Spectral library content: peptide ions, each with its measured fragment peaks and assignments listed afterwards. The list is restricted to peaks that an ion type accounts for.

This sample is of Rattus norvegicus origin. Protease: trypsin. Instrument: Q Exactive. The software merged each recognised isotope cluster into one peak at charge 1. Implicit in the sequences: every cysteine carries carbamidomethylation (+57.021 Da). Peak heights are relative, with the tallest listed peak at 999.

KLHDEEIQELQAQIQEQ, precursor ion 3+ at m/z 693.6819
147.076 ... 423 [y1]
200.103 ... 182 [internal QA]
242.149 ... 246 [internal IQ]
258.108 ... 724 [y2-H2O]
313.187 ... 83 [internal LQA]
328.162 ... 84 [internal QAQ]
353.181 ... 104 [internal EIQ-H2O]
370.206 ... 56 [internal QIQ]
371.191 ... 171 [internal EIQ]
386.165 ... 148 [y3-H2O]
424.217 ... 62 [b7-H2O^2]
494.272 ... 82 [b4]
497.253 ... 86 [b8^2]
552.773 ... 49 [b9-H2O^2]
553.262 ... 102 [b9-NH3^2]
618.319 ... 190 [b10^2]
717.864 ... 160 [b12^2]
752.355 ... 212 [b6]
865.440 ... 253 [b7]
993.494 ... 154 [b8]
1122.541 ... 999 [b9]
1235.622 ... 229 [b10]
1363.680 ... 301 [b11]
1434.712 ... 191 [b12]
Confidence: very strong, 99%

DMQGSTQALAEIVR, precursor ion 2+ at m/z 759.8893
112.087 ... 51 [Imm-R-NH3]
158.092 ... 78 [y1-NH3]
175.119 ... 410 [y1]
186.087 ... 123 [internal QG]
219.079 ... 525 [a2]
247.074 ... 226 [b2]
260.107 ... 73 [internal MQ]
274.186 ... 117 [y2]
314.168 ... 56 [internal LAE]
375.130 ... 78 [b3]
387.270 ... 218 [y3]
432.154 ... 116 [b4]
516.314 ... 131 [y4]
587.352 ... 436 [y5]
700.433 ... 362 [y6]
771.469 ... 571 [y7]
899.528 ... 335 [y8]
1000.574 ... 456 [y9]
1087.612 ... 314 [y10]
1126.615 ... 123 [y11-H2O]
1144.630 ... 999 [y11]
1254.672 ... 213 [y12-H2O]
1255.649 ... 112 [y12-NH3]
Confidence: strong, 90%